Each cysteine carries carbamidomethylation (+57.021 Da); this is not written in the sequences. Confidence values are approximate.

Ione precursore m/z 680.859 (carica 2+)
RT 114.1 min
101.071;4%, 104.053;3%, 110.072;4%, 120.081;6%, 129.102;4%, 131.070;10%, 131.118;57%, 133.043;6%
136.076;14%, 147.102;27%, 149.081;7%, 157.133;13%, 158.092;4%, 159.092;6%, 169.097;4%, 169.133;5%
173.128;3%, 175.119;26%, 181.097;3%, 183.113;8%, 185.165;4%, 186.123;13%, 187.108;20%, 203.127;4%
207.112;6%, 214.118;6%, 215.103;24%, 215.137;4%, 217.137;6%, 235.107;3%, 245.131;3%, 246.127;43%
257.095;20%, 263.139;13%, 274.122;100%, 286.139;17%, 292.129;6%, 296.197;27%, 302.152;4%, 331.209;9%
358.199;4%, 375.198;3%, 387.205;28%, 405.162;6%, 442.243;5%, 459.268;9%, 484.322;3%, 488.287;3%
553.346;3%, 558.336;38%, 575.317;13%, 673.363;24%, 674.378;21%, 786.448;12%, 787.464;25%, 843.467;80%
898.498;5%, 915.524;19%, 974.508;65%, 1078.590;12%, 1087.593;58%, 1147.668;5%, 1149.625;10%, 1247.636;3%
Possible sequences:
1. LCLMGLDVQGVR (confidence 0.99)
Mods: only the fixed ones; Molecular formula: C57H101N17O17S2; Backbone bonds with an ion: 9 of 11; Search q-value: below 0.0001; Source protein: adenylate kinase (CHLRE_12g519950v5, A0A2K3D425); Organism: Chlamydomonas reinhardtii; Order taken from the database: L1-C2, G10-V11
Peak labels: 175.119: y1, 331.209: y3, 459.268: y4, 558.336: y5, 673.363: y6, 786.448: y7, 843.467: y8, 974.508: y9, 1087.593: y10, 274.122: b2, 387.205: b3, 158.092: y1-NH3, 442.243: y4-NH3, 246.127: a2, 187.108: internal DV-CO, 215.103: internal DV, 217.137: internal LM-CO, 245.131: internal LM, 286.139: internal GLD, 302.152: internal LMG, 405.162: internal CLM, 101.071: Q immonium, 104.053: M immonium, 133.043: C(cam) immonium

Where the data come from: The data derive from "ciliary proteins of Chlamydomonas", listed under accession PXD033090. Derived from Chlamydomonas reinhardtii. Sample details: strain: 21gr (CC-1690, mt+); genotype: wild type; material: cilia. Protease for the digest: trypsin. Instrument: Q Exactive HF (fragmentation by HCD).